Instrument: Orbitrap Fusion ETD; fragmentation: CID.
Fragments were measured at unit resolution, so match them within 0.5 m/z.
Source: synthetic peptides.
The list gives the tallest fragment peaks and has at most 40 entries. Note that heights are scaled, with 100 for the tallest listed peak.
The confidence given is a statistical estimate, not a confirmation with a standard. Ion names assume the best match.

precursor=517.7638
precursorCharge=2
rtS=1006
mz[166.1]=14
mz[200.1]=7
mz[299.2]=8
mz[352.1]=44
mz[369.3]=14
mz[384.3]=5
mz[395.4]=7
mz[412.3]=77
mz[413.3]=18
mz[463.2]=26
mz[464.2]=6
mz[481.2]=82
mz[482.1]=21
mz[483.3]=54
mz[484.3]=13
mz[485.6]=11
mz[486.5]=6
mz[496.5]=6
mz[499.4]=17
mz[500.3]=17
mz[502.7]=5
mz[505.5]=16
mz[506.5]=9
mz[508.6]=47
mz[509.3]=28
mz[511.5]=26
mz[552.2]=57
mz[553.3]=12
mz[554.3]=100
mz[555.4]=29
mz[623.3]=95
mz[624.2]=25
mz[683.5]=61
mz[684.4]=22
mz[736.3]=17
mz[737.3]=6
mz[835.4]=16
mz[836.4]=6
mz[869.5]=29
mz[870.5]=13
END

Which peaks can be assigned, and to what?
y1 +M[+15.9949] (166.1) | y3 +GE (352.1) | y4 +E (481.2) | y5 +A (552.2) | y6 +A (623.3) | y7 +I (736.3) | y8 +V (835.4) | b2 +AK (200.1) | b3 +V (299.2) | b4 +I (412.3) | b5 +A (483.3) | b6 +A (554.3) | b7 +E (683.5) | b9 +GE (869.5) | y4-H2O (463.2) | b4-NH3 (395.4) | a4 (384.3) | prec-H2O++ (508.6) | b4 isotope (413.3) | y4 isotope (482.1) | b5 isotope (484.3) | y5 isotope (553.3) | b6 isotope (555.4) | y6 isotope (624.2) | b7 isotope (684.4) | y7 isotope (737.3) | y8 isotope (836.4) | b9 isotope (870.5)

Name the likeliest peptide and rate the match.
1) AKVIAAEGEM[+15.9949], probability 0.98

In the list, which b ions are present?
b2, b3, b4, b5, b6, b7 and b9.

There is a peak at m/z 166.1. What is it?
For m/z 166.1, the assignment is y1: the last residue (M), charge 1+.

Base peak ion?
m/z 554.3 is identified as b6, representing the first 6 residues (AKVIAA), charge 1+.

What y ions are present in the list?
y1, y3, y4, y5, y6, y7 and y8.